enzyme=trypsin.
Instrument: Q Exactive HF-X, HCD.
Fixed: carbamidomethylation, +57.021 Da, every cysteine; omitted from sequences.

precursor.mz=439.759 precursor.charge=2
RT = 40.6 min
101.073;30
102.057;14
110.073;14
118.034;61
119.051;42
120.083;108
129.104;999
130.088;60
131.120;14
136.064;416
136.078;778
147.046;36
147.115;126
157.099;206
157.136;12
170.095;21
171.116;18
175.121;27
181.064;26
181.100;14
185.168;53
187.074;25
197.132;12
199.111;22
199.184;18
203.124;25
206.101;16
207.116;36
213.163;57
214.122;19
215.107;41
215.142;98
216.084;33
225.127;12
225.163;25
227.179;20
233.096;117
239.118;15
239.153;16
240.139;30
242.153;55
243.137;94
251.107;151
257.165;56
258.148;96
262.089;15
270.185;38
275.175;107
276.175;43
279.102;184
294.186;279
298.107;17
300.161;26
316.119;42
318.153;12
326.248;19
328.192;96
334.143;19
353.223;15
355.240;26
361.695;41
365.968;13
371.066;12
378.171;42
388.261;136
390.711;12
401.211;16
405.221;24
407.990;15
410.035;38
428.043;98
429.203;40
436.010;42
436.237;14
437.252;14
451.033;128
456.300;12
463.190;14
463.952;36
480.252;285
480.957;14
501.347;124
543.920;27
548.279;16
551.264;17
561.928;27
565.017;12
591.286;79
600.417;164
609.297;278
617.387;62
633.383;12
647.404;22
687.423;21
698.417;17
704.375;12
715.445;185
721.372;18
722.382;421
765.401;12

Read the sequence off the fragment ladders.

At charge 2+, a precursor m/z of 439.759 gives a neutral mass of 877.503 Da.

Stepping through the y ions from the C-terminus, beginning from water plus a proton (19.018):
y1 147.115: +128.097 = K
y2 275.175: +128.060 = Q
y3 388.261: +113.086 = L/I
y4 501.347: +113.086 = L/I
y5 600.417: +99.070 = V
y6 715.445: +115.028 = D
Intact peptide (MH+) less the final y ion: 163.07 = Y

Take a proton (1.007) as the start and read the b series from the N-terminus:
b2 279.102: +278.095 = a gap (could be D + Y, or F + M, or M + M(+15.99), in either order)
b3 378.171: +99.069 = V

Result: YDVLLQK, 877.491 Da (calculated). The mass differences alone cannot distinguish L from I.

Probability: 99%
Annotation:
101.07 imm Q
129.10 y1-H2O
130.09 y1-NH3
136.08 imm Y
147.12 y1
251.11 a2
257.17 y2-H2O
258.15 y2-NH3
275.18 y2
279.10 b2
326.25 internal VLL
328.19 internal DVL
355.24 internal LLQ
378.17 b3
388.26 y3
501.35 y4
600.42 y5
698.42 y6-NH3
715.45 y6
Likely co-fragmented peptide: GVLEGEFK/2 at m/z 439.74, with b2 157.10, b3 270.19, y2 294.19, y4 480.25, y5 609.30, y6 722.38